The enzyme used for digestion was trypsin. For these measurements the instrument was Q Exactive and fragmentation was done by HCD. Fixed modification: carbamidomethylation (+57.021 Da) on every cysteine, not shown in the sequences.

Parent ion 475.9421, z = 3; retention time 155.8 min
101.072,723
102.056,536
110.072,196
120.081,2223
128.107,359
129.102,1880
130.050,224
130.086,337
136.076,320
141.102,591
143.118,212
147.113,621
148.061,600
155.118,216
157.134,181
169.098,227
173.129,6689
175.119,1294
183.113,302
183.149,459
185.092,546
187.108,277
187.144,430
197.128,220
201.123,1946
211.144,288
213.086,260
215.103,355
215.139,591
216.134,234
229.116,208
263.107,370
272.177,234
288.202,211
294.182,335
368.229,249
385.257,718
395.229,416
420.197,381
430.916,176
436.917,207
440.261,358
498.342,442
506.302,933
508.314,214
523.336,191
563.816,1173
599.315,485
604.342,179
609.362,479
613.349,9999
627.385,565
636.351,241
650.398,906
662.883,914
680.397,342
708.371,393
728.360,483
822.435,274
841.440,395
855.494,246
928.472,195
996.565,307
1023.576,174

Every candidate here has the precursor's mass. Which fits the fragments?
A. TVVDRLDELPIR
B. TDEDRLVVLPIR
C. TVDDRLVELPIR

TVVDRLDELPIR, choice A.

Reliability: 99%
Fragment annotation: Imm-E = 102.056 | a2 = 173.129 | y1 = 175.119 | b2-H2O = 183.113 | LP-CO internal = 183.149 | VD-CO internal = 187.108 | b2 = 201.123 | LP internal = 211.144 | VD internal = 215.103 | y2 = 288.202 | y3-NH3 = 368.229 | y3 = 385.257 | y4 = 498.342 | y8^2 = 506.302 | y9^2 = 563.816 | y10-H2O^2 = 604.342 | y10^2 = 613.349 | y5 = 627.385 | y11^2 = 662.883 | y7 = 855.494 | b8 = 928.472